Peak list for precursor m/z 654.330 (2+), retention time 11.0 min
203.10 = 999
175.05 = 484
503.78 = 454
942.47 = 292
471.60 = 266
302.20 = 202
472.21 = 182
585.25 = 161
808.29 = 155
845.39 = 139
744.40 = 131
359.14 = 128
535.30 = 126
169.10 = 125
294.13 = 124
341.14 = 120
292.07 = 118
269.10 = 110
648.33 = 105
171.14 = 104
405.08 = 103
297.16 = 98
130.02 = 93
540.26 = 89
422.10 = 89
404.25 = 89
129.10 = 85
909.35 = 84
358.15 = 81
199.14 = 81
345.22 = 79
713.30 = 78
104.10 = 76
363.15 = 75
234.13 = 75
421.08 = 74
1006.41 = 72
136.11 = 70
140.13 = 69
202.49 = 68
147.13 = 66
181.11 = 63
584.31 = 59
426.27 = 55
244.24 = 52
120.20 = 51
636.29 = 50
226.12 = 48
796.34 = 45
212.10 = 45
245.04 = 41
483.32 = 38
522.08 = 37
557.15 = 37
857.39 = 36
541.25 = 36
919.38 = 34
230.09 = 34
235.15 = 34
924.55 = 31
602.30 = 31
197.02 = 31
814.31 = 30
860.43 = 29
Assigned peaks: {"y1-H2O": 129.10, "y1-NH3": 130.02, "y1": 147.13, "a2": 175.05, "b2": 203.10, "y2": 294.13, "b3": 302.20, "y3-H2O": 404.25, "y3-NH3 or y6++": 405.08, "y3": 422.10, "a5": 472.21, "y8++": 503.78, "y4": 535.30, "y5": 648.33, "y6": 808.29, "y7": 909.35, "y8": 1006.41}
Rank 1: MAVPTC(cam)LLQM(ox)K
How sure: secure
Modifications: carbamidomethylation on C6 and oxidation on M10 | Calculated mass: 1306.6447 Da

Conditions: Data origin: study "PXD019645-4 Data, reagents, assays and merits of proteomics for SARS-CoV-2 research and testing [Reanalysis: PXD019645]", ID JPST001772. Cleaved with trypsin. The instrument in this experiment was Orbitrap Fusion Lumos. Fragment m/z values are accurate only to about 0.5.